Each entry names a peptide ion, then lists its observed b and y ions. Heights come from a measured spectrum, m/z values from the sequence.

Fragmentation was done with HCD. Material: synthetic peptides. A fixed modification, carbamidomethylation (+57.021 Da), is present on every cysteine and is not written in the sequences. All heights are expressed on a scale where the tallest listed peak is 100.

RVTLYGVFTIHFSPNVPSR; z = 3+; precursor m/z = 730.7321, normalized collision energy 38
175.119 53 y1
359.204 24 y3
395.235 4 b7^2+
458.272 4 y4
470.309 5 b4
519.293 4 b9^2+
520.767 17 y9^2+
572.315 4 y5
644.364 5 b11^2+
669.368 65 y6
690.393 46 b6
756.400 94 y7
789.462 50 b7
903.468 100 y8
936.530 25 b8
1037.578 39 b9
1040.527 54 y9
1150.662 38 b10

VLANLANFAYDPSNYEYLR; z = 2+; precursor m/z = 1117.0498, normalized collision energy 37
175.119 19 y1
213.160 18 b2
284.197 8 b3
288.203 5 y2
398.240 6 b4
451.266 10 y3
511.324 3 b5
580.309 4 y4
582.361 2 b6
743.372 3 y5
843.472 1 b8
857.415 2 y6
1041.500 100 y8
1156.527 7 y9
1319.590 8 y10
1390.627 6 y11
1537.696 3 y12
1651.739 4 y13
1722.776 3 y14

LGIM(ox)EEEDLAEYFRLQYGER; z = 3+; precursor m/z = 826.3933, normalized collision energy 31
171.113 26 b2
175.119 48 y1
284.197 39 b3
361.183 8 y3
383.198 7 y6^2+
431.232 28 b4
534.783 8 y8^2+
560.275 10 b5
616.315 28 y9^2+
680.836 21 y10^2+
716.354 40 y11^2+
772.896 61 y12^2+
830.410 52 y13^2+
894.931 55 y14^2+
959.453 77 y15^2+
977.467 12 b16^2+
1023.974 100 y16^2+
1068.558 11 y8
1097.491 44 y17^2+
1182.544 14 y19^2+

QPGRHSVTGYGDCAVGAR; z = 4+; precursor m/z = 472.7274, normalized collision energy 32
175.119 22 y1
303.178 71 y3
317.160 8 y6^2+
402.246 57 y4
460.738 9 b9^2+
473.283 100 y5
542.270 16 b10^2+
570.781 16 b11^2+
628.294 34 b12^2+
633.314 12 y6
708.310 11 b13^2+
762.401 6 b7

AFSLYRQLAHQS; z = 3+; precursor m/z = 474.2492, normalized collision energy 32
106.050 6 y1
219.113 32 b2
234.108 29 y2
306.145 6 b3
371.167 29 y3
442.204 9 y4
501.759 17 y8^2+
555.289 3 y5
558.301 35 y9^2+
601.817 100 y10^2+
675.352 17 y11^2+
683.347 3 y6
839.448 2 y7
979.536 20 b8
1002.512 7 y8

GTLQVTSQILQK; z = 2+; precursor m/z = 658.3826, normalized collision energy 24
147.113 14 y1
159.076 2 b2
272.160 4 b3
275.171 14 y2
388.255 19 y3
400.219 18 b4
409.243 1 y7^2+
499.287 25 b5
501.340 9 y4
522.806 15 y9^2+
579.348 22 y10^2+
600.335 10 b6
629.398 8 y5
629.872 1 y11^2+
687.367 3 b7
716.430 29 y6
815.426 4 b8
817.478 100 y7
916.546 65 y8
928.510 9 b9
1041.594 8 b10
1044.605 24 y9
1157.689 3 y10
1169.652 8 b11

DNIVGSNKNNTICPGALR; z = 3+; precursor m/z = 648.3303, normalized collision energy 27
175.119 6 y1
230.077 86 b2
257.161 7 y5^2+
288.203 4 y2
337.176 14 y6^2+
343.161 69 b3
393.718 4 y7^2+
442.230 13 b4
513.314 82 y5
579.281 11 b11^2+
586.283 4 b6
673.345 83 y6
679.354 4 y12^2+
722.870 7 y13^2+
751.381 91 y14^2+
786.429 26 y7
800.915 100 y15^2+
857.457 15 y16^2+
887.477 15 y8
1115.563 5 y10

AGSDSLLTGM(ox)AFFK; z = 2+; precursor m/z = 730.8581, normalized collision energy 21
129.066 2 b2
147.113 12 y1
216.098 3 b3
294.181 17 y2
331.125 16 b4
418.157 10 b5
441.250 11 y3
512.287 9 y4
531.241 30 b6
623.313 2 y11^2+
644.325 34 b7
659.322 5 y5
666.829 6 y12^2+
695.340 5 y13^2+
716.344 66 y6
745.373 20 b8
802.394 2 b9
817.391 100 y7
930.475 87 y8
949.430 4 b10
1020.467 6 b11
1043.559 19 y9
1130.591 14 y10
1167.535 8 b12
1245.618 3 y11
1314.604 5 b13

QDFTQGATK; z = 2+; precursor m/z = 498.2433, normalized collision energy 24
147.113 20 y1
244.093 33 b2
248.160 20 y2
303.166 20 y6^2+
319.198 17 y3
376.219 100 y4
376.701 28 y7^2+
504.278 60 y5
605.325 81 y6
752.394 59 y7
867.421 30 y8

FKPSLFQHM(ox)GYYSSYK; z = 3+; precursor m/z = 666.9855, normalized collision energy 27
147.113 4 y1
276.171 17 b2
310.176 2 y2
397.208 2 y3
484.240 2 y4
493.266 1 b8^2+
507.715 1 y8^2+
566.784 1 b9^2+
576.245 2 y9^2+
640.274 1 y10^2+
647.304 2 y5
713.808 4 y11^2+
770.350 4 y12^2+
810.367 1 y6
813.867 5 y13^2+
862.393 100 y14^2+
867.388 4 y7
985.525 1 b8
1014.424 3 y8
1151.483 3 y9
1279.541 2 y10
1426.610 1 y11
1539.694 1 y12